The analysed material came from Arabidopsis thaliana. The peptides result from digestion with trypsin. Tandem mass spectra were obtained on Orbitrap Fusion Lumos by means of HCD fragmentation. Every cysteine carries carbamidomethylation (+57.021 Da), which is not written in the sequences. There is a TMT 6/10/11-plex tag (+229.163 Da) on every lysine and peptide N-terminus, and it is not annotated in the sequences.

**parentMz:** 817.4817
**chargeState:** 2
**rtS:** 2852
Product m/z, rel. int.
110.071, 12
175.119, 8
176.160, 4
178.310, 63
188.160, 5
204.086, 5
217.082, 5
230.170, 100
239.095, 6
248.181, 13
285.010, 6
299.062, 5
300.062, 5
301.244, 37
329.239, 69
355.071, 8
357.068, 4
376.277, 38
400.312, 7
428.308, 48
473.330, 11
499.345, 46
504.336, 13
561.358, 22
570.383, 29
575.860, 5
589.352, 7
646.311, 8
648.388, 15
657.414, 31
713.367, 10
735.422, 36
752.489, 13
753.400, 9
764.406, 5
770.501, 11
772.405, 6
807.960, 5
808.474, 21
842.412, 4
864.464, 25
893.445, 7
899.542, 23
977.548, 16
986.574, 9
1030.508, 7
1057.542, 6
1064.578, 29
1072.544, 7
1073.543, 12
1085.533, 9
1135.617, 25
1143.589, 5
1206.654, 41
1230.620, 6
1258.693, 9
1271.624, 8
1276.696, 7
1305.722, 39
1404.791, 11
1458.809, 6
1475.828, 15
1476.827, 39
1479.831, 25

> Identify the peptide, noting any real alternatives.
VVAASIESSGQK - 0.99

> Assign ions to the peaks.
cleaved tag	230.170
b1	329.239
b2	428.308
b3	499.345
y10	1206.654
y11	1305.722
y1	376.277
a1	301.244
y5	735.422
b5	657.414
b4	570.383
y8	1064.578
y9	1135.617
y6	864.464
b7	899.542
y3	561.358
p-H2O²⁺	808.474
y7	977.548
y4	648.388
b6-H2O	752.489
y2	504.336
b6	770.501
b8	986.574
b11	1258.693
a2	400.312
internal ES	217.082
Likely also present: IGENEPSEHSIHENAYGLAR (3+), giving y1 175.119, y7 764.406, b5 772.405, y8 893.445, y9 1030.508, b8 1085.533, y10 1143.589, y11 1230.620